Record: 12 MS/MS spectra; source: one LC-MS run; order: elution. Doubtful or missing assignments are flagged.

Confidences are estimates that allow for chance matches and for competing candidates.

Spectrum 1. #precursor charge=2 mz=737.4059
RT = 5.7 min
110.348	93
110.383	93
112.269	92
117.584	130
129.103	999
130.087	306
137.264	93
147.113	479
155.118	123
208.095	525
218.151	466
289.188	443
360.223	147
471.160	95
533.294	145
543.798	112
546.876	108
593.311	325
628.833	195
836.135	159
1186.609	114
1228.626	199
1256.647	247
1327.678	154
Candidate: KLETARQESAAAAK (90%)
Modified residues: none
Chemical formula: C61H108N20O22
Share of listed intensity explained: 64%
Protein: OmpA-like domain-containing protein (NITMOv2_2507, A0A0K2GD97)
Residues whose order the peaks leave open: K1-A10
Peak annotations:
y(1)-H2O 129.10
y(1)-NH3 130.09
y(1) 147.11
y(2) 218.15
y(3) 289.19
y(4) 360.22
b(11)^2+ 593.31
b(12)^2+ 628.83
b(12) 1256.65
b(13) 1327.68

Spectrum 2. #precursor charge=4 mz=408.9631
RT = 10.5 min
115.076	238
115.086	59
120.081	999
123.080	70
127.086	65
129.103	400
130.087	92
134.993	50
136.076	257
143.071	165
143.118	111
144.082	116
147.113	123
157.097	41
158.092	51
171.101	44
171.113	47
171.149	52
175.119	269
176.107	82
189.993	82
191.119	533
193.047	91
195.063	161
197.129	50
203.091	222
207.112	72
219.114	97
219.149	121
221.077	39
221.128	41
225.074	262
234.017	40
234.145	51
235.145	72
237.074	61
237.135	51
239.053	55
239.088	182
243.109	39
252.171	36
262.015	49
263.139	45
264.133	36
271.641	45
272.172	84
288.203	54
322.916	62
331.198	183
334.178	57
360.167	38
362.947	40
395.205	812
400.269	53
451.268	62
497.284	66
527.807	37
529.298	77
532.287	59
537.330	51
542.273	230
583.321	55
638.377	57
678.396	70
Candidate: [Acetyl]-KMLYPYEERHPK (70%); alternatively K[Acetyl]MLYPYEERHPK (10%)
Peak annotations, assuming the first:
y(1)-H2O 129.10
y(1)-NH3 130.09
immonium Y 136.08
a(1) 143.12
y(1) 147.11
b(1) 171.11
y(3)^2+ 191.12
y(4) 537.33

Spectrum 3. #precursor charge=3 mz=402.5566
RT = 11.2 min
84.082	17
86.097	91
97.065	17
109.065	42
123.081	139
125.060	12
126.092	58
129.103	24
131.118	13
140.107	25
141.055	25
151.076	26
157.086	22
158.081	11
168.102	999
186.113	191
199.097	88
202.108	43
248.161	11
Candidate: IQLTGGKMETK (60%)
Peak annotations:
immonium K-NH3 84.08
immonium L/I 86.10
y(1)-H2O 129.10
y(2) 248.16

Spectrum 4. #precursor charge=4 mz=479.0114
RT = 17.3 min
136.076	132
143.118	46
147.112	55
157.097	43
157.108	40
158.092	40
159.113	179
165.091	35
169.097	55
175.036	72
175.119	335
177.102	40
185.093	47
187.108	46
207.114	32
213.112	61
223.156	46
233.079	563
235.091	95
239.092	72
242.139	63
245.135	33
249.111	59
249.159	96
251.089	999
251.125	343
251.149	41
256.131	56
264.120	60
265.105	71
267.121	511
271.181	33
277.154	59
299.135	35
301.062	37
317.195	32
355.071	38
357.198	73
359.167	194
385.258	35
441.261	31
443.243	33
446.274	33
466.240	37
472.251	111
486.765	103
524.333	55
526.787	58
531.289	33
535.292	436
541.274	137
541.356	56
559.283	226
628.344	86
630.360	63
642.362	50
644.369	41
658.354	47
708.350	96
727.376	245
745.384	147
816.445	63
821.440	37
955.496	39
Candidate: RSDISVSVPSNTEPLRR (99%)
Modified residues: none
Chemical formula: C79H137N27O28
Share of listed intensity explained: 36%
Protein: Lipoprotein (NITMOv2_0841, A0A0K2G8H7)
Residues whose order the peaks leave open: R1-D3, N11-E13, P14-R16
Peak annotations:
y(1)-H2O 157.11
y(1)-NH3 158.09
y(1) 175.12
y(4)^2+ 271.18
int. PSN 299.14
y(9)^3+ 357.20
b(3) 359.17
y(7)^2+ 443.24
b(4) 472.25
y(8)^2+ 486.77
y(4)-NH3 524.33
a(5) 531.29
y(9)^2+ 535.29
b(5)-H2O 541.27
y(4) 541.36
b(5) 559.28
y(11)^2+ 628.34
a(6) 630.36
b(6) 658.35
b(7)-H2O 727.38
b(7) 745.38
y(8)-NH3 955.50

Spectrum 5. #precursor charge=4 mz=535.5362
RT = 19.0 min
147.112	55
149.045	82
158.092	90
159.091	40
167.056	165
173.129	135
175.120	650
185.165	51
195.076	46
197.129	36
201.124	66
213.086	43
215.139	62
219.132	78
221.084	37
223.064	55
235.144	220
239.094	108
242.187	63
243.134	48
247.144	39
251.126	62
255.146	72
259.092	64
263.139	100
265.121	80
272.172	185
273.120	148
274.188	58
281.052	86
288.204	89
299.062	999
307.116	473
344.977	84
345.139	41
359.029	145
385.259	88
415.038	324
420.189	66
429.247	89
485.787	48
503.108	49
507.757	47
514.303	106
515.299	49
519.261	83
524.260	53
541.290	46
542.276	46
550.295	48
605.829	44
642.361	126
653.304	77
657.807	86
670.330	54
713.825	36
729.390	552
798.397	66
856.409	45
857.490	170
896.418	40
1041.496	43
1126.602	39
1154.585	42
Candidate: GAQQRQELEELKSQEIPR (99%)
Modified residues: none
Chemical formula: C89H151N29O32
Share of listed intensity explained: 33%
Protein: Putative Tol-Pal system protein YbgF (Modular protein) (NITMOv2_3694, A0A0K2GGL8)
Residues whose order the peaks leave open: G1-R5, Q6-E7, L8-E10
Peak annotations:
y(1)-NH3 158.09
y(1) 175.12
y(2)-NH3 255.15
y(2) 272.17
int. SQE 345.14
y(3) 385.26
y(7)^2+ 429.25
y(8)^2+ 485.79
y(4) 514.30
b(5)-NH3 524.26
b(5) 541.29
y(10)-H2O^2+ 605.83
y(5) 642.36
y(6) 729.39
b(7) 798.40
y(7) 857.49

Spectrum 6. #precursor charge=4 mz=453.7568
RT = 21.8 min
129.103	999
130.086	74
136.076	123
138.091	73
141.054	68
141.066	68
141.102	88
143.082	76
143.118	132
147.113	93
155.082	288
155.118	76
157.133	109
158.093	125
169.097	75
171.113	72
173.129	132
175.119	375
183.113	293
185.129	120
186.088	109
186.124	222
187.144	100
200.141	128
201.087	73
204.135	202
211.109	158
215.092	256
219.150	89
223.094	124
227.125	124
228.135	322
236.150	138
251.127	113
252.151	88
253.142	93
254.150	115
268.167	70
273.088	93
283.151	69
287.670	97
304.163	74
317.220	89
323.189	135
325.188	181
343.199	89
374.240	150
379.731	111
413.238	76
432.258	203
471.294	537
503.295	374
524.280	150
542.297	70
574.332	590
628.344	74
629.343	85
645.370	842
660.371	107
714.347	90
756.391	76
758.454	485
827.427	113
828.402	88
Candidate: LNAAGKEAEGILAAAKER (99%)
Modified residues: none
Chemical formula: C77H134N24O26
Share of listed intensity explained: 39%
Protein: ATP synthase subunit b (atpF, A0A0K2GI75)
Residues whose order the peaks leave open: L1-N2, A3-K6, E7-I11
Peak annotations:
y(1)-NH3 158.09
y(1) 175.12
a(2) 200.14
b(2)-NH3 211.11
b(2) 228.14
y(4)^2+ 252.15
y(5)^2+ 287.67
y(2) 304.16
y(6)^2+ 323.19
y(7)^2+ 379.73
int. EGIL 413.24
y(3) 432.26
y(4) 503.30
y(5) 574.33
y(6)-NH3 628.34
y(12)^2+ 629.34
y(6) 645.37
y(7) 758.45
Probable co-eluting peptide: EAKNVFTVPGIGK (3+), giving y(1) 147.11, b(2) 201.09, y(2) 204.14, y(3) 317.22, y(4) 374.24, y(5) 471.29, b(5) 542.30

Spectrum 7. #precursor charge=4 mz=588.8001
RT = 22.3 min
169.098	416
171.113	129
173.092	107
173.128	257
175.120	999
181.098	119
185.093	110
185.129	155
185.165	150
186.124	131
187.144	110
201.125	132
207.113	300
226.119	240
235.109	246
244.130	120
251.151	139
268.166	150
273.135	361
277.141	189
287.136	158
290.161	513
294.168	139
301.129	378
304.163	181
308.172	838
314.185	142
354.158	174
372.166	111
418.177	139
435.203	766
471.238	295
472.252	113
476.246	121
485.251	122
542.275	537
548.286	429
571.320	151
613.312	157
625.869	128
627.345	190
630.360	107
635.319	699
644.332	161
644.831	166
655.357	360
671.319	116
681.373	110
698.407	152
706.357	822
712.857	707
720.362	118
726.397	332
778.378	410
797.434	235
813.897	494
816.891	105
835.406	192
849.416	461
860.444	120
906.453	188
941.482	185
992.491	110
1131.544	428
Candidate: GLHYALAAMHRPQAEASLMER (99%)
Modified residues: none
Chemical formula: C101H162N32O29S2
Share of listed intensity explained: 77%
Protein: Lipoprotein LPP20-like domain-containing protein (NITMOv2_3175, A0A0K2GFE9)
Residues whose order the peaks leave open: G1-L2, P12-A14
Peak annotations:
b(2) 171.11
int. SL-CO 173.13
y(1) 175.12
int. AL 185.13
int. SL 201.13
int. YA-CO 207.11
int. PQ 226.12
int. YA 235.11
int. LH 251.15
int. HY-CO 273.14
y(2)-NH3 287.14
b(3)-H2O 290.16
int. HR 294.17
int. HY 301.13
y(2) 304.16
b(3) 308.17
int. HYA 372.17
y(3)-NH3 418.18
y(3) 435.20
b(4) 471.24
int. LHYA 485.25
b(5) 542.28
y(4) 548.29
y(5) 635.32
y(11)^2+ 644.33
y(11)^2+ iso1 644.83
b(6) 655.36
y(6) 706.36
y(12)^2+ 712.86
b(7) 726.40
y(13)^2+ 778.38
b(8) 797.43
y(14)^2+ 813.90
y(7) 835.41
y(15)^2+ 849.42
y(17)^2+ 941.48
y(10) 1131.54

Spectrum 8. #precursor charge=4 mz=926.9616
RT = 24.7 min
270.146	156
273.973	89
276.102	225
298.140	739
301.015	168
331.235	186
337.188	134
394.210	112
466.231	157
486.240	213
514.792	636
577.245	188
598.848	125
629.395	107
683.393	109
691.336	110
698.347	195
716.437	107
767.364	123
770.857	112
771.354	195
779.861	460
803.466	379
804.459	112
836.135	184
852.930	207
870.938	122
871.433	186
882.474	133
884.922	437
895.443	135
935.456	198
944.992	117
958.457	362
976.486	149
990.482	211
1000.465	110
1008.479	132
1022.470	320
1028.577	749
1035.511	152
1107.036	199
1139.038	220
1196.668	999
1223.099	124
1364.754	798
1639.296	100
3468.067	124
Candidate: TM[Oxidation]RGDRFQFTGASSPLM[Oxidation]QPAEPAPAPQSSQAVLAK (90%)
Modified residues: oxidation on M2 and oxidation on M17
Chemical formula: C159H254N46O52S2
Share of listed intensity explained: 67%
Protein: OmpA-like domain-containing protein (NITMOv2_0169, A0A0K2G6X2)
Residues whose order the peaks leave open: T1-D5, R6-Q8, F9-S14, P15-L16, P19-E21, P22-A23, P24-A25, P26-Q27, Q30-V32, L33-K35
Peak annotations:
int. M[Oxidation]Q 276.10
int. PAE 298.14
y(3) 331.24
int. PAPA 337.19
int. PAPQ 394.21
int. PAEPA 466.23
int. PLM[Oxidation]Q 486.24
y(10)^2+ 514.79
b(5) 577.25
y(6) 629.40
y(7) 716.44
b(14)-H2O^2+ 770.86
b(14)-NH3^2+ 771.35
b(14)^2+ 779.86
y(8) 803.47
b(16)^2+ 884.92
b(17)^2+ 958.46
b(8) 1008.48
b(18)^2+ 1022.47
y(10) 1028.58
y(12) 1196.67
y(14) 1364.75

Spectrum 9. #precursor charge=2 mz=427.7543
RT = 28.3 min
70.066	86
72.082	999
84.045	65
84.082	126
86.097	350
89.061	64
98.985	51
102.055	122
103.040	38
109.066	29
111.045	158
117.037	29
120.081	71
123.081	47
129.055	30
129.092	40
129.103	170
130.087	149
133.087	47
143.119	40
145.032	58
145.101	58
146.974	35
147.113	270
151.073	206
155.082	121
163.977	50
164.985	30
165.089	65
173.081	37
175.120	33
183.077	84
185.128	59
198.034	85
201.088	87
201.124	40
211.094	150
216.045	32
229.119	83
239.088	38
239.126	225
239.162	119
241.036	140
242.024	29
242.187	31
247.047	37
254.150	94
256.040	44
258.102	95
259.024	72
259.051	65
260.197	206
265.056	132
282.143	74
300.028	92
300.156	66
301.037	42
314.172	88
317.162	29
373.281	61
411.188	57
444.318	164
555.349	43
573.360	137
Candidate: [Gln->pyro-Glu]-QAVEALLK (99%)
Modified residues: cyclisation to pyroglutamate on the N-terminus
Chemical formula: C39H67N9O12
Share of listed intensity explained: 58%
Protein: Large ribosomal subunit protein uL23 (rplW, A0A0K2G9I7)
Residues whose order the peaks leave open: Q1-A2
Peak annotations:
immonium V 72.08
a(1) 84.05
immonium K-NH3 84.08
immonium L/I 86.10
immonium E 102.06
y(1)-H2O 129.10
y(1)-NH3 130.09
y(1) 147.11
a(2) 155.08
b(2) 183.08
int. AL 185.13
int. EA 201.09
int. VE-CO 201.12
int. VE 229.12
y(2)-H2O 242.19
a(3) 254.15
y(2) 260.20
b(3) 282.14
int. AVE 300.16
int. EAL 314.17
y(3) 373.28
b(4) 411.19
y(4) 444.32
y(5)-H2O 555.35
y(5) 573.36

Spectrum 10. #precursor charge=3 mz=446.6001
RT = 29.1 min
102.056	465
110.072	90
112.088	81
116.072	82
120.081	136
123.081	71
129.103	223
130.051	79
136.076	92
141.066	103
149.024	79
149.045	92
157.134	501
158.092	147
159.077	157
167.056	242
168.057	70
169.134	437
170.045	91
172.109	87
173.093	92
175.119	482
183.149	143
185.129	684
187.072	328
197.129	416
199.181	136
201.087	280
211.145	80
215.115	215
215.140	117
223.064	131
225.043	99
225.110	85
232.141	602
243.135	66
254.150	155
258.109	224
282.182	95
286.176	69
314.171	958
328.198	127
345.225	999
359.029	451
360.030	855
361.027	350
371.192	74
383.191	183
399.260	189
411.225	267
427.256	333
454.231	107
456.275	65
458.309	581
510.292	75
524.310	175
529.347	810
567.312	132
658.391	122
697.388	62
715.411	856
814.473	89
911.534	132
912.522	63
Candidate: IAEIPVGEALIGR (99%)
Modified residues: none
Chemical formula: C60H104N16O18
Share of listed intensity explained: 75%
Protein: ATP synthase subunit alpha (atpA, A0A0K2G725)
Residues whose order the peaks leave open: I1-A2
Peak annotations:
immonium E 102.06
immonium R-NH3 112.09
a(2) 157.13
y(1)-NH3 158.09
int. GE-CO 159.08
int. PV-CO 169.13
int. AE-CO 173.09
y(1) 175.12
int. IP-CO 183.15
b(2) 185.13
int. GE 187.07
int. PV 197.13
int. AE 201.09
int. IP 211.15
y(2)-NH3 215.12
int. EI-CO 215.14
y(2) 232.14
int. EI 243.14
int. PVG 254.15
int. GEA 258.11
a(3) 286.18
b(3) 314.17
y(3)-NH3 328.20
y(3) 345.23
int. GEAL 371.19
int. PVGE 383.19
a(4) 399.26
int. AEIP 411.23
b(4) 427.26
int. PVGEA 454.23
y(9)^2+ 456.28
y(4) 458.31
b(5) 524.31
y(5) 529.35
int. PVGEAL 567.31
y(6) 658.39
y(7) 715.41
y(8) 814.47
y(9) 911.53

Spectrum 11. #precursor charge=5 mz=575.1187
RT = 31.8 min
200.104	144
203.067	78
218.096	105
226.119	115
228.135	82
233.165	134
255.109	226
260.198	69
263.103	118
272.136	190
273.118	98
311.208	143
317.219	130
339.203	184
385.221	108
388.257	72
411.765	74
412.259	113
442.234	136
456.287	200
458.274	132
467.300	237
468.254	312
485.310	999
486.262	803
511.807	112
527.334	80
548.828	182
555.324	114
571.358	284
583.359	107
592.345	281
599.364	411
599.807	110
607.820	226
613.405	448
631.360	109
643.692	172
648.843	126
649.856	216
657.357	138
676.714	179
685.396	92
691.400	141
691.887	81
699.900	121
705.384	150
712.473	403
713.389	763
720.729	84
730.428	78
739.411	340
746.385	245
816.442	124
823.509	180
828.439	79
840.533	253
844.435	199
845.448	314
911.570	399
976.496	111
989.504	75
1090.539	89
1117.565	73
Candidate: DRLTINMVDRVLFDSGQAQVKPAGLK (99%)
Modified residues: none
Chemical formula: C125H211N37O38S
Share of listed intensity explained: 62%
Protein: OmpA-like domain-containing protein (NITMOv2_2507, A0A0K2GD97)
Residues whose order the peaks leave open: D1-R2, T4-N6, D9-R10, L12-F13, G16-Q17, L25-K26
Peak annotations:
int. QA 200.10
int. DS 203.07
int. PAG 226.12
int. IN 228.14
b(2)-NH3 255.11
y(2) 260.20
int. FD 263.10
b(2) 272.14
int. SGQ 273.12
y(3) 317.22
int. PAGL 339.20
b(3) 385.22
y(4) 388.26
y(8)-NH3^2+ 412.26
y(9)^2+ 456.29
b(4)-H2O 468.25
y(5) 485.31
y(10)-NH3^2+ 511.81
y(11)^2+ 548.83
y(12)^2+ 592.35
b(10)^2+ 607.82
y(6) 613.41
y(18)^3+ 643.69
b(11)-NH3^2+ 648.84
y(13)^2+ 649.86
b(11)^2+ 657.36
y(19)^3+ 676.71
a(6) 685.40
b(12)-NH3^2+ 705.38
y(7) 712.47
b(6) 713.39
a(7) 816.44
y(8)-NH3 823.51
y(8) 840.53
b(7) 844.44
y(9) 911.57

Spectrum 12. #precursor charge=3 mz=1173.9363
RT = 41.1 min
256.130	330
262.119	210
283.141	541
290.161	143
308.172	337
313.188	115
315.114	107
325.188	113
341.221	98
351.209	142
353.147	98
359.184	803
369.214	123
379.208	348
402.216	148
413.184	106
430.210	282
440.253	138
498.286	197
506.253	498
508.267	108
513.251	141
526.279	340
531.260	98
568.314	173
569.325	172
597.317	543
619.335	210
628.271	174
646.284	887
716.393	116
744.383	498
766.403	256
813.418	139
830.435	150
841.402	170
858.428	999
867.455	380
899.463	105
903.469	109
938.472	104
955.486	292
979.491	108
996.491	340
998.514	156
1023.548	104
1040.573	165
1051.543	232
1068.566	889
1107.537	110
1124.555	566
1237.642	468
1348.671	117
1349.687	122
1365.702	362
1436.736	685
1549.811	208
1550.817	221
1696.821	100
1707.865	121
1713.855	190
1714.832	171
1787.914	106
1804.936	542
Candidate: GLHAFAFNPIPANFTDPGTIAQLQETFIFWR (90%)
Modified residues: none
Chemical formula: C168H239N41O43
Share of listed intensity explained: 52%
Protein: Putative monohem cytochrome c (NITMOv2_3641, A0A0K2GGE8)
Residues whose order the peaks leave open: G1-H3, P11-D16, P17-Q24, E25-I28, F29-R31
Peak annotations:
int. PGT 256.13
int. PAN 283.14
b(3)-H2O 290.16
b(3) 308.17
int. IAQ 313.19
int. NPI 325.19
int. PGTI 369.21
b(4) 379.21
int. AFNP 430.21
int. PGTIA 440.25
a(5) 498.29
y(3) 508.27
b(5) 526.28
int. PANFT 531.26
int. PGTIAQ 568.31
a(6) 569.33
b(6) 597.32
int. PANFTD 646.28
a(7) 716.39
b(7) 744.38
a(8) 830.44
b(8)-NH3 841.40
b(8) 858.43
b(9) 955.49
y(7) 998.51
a(10) 1040.57
b(10)-NH3 1051.54
b(10) 1068.57
b(16)-NH3 1696.82
b(16) 1713.86

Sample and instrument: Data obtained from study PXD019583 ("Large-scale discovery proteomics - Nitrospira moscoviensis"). Organism(s): Nitrospira moscoviensis. Conditions of this sample: strain: M-1; genome: NZ_CP011801.1; material: cells; medium: NOB mineral salts medium with nitrite; setting: membrane bioreactor, steady state; extract: membrane protein fraction (DDM solubilised). The protease here was trypsin. Data were collected on Q Exactive.